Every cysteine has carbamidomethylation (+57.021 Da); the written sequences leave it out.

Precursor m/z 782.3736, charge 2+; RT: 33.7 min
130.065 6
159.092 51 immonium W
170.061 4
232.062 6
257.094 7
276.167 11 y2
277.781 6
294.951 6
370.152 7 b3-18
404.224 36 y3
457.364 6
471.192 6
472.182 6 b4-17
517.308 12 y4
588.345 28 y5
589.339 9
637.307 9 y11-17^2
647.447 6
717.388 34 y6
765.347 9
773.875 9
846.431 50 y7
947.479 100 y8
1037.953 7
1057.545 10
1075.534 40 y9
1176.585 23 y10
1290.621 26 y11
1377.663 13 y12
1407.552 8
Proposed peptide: WSNTQTEEAIQTR, 99%
PTMs: none; Chemical formula: C65H102N20O25; Monoisotopic mass: 1562.7325 Da; Error: +0.1 ppm; Protein: Serine/threonine-protein kinase VRK1 (VRK1, Q99986); Residues: 375-387; Organism: Homo sapiens; Observed mass: 1562.733 Da

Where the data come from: Source organism: Homo sapiens. Fragmentation used: HCD.